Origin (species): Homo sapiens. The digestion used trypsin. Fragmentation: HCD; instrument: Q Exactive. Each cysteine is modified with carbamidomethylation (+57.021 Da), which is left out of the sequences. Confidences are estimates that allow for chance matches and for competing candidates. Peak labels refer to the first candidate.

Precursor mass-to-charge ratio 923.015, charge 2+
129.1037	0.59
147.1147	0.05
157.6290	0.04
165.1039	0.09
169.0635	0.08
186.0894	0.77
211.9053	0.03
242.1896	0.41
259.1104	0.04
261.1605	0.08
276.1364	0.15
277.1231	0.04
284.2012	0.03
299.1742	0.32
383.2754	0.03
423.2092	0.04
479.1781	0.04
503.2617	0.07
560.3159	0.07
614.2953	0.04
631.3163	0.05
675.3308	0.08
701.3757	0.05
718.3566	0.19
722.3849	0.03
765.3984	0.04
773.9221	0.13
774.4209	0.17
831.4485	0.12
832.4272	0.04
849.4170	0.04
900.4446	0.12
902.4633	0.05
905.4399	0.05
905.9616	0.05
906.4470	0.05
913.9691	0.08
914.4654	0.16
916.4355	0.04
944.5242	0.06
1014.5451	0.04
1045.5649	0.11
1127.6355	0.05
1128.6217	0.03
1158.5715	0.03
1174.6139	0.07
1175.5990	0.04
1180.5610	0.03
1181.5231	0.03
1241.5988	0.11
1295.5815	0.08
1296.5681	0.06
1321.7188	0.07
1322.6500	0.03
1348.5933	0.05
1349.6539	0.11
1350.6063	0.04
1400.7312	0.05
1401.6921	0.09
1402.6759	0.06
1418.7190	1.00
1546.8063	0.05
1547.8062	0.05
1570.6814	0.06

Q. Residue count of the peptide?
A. Number of residues: 17.

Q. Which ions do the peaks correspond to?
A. {"147.11": "y1+ +K", "261.16": "y3+ +GG", "503.26": "y5+ +NQ", "631.32": "y6+ +Q", "718.36": "y7+ +S", "831.45": "y8+ +L", "944.52": "y9+ +L", "1045.56": "y10+ +T", "1174.61": "y11+ +E", "1418.72": "y13+ +PF", "1546.81": "y14+ +K", "773.92": "y14++", "186.09": "b2+ +GQ", "299.17": "b3+ +L", "1127.64": "b10+", "129.10": "y1-H2O+", "614.30": "y6-NH3+", "1400.73": "y13-H2O+", "1401.69": "y13-NH3+", "765.40": "y14-NH3++", "169.06": "b2-NH3+", "242.19": "int(LK)", "259.11": "int(FE-H2O)", "277.12": "int(FE)", "774.42": "y14++ isotope", "1547.81": "y14+ isotope"}

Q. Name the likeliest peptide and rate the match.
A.
1. GQLKPFETLLSQNQGGK - very strong, 99%

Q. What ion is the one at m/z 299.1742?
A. m/z 299.1742 is assigned as b3+, that is, the first 3 residues (GQL), charge 1+.